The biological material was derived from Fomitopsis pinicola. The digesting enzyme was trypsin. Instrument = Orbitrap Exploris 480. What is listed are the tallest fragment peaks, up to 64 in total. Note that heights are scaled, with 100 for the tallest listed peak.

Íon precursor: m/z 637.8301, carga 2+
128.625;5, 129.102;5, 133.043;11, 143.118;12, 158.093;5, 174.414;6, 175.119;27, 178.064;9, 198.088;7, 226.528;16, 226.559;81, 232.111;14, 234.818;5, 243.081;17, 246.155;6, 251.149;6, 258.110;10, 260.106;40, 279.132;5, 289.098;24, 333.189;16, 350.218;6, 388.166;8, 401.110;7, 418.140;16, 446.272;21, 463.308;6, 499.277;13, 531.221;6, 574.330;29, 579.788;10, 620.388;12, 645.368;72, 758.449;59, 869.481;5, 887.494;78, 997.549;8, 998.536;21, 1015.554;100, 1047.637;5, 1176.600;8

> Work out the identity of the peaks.
175.12 y1 +R, 246.16 y2 +A, 333.19 y3 +S, 446.27 y4 +L, 574.33 y5 +Q, 645.37 y6 +A, 758.45 y7 +L, 887.49 y8 +E, 1015.55 y9 +Q, 260.11 b2 +VC[Carbamidomethyl], 388.17 b3 +Q, 158.09 y1-NH3, 869.48 y8-H2O, 997.55 y9-H2O, 499.28 y9-H2O^2, 232.11 a2, 258.11 internal QE, 289.10 internal C[Carbamidomethyl]Q, 418.14 internal C[Carbamidomethyl]QE, 531.22 internal C[Carbamidomethyl]QEL, 133.04 immonium C(cam)

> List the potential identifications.
1. VC[Carbamidomethyl]QELAQLSAR - 99%

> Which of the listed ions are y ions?
y1, y2, y3, y4, y5, y6, y7, y8 and y9.

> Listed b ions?
b2 and b3.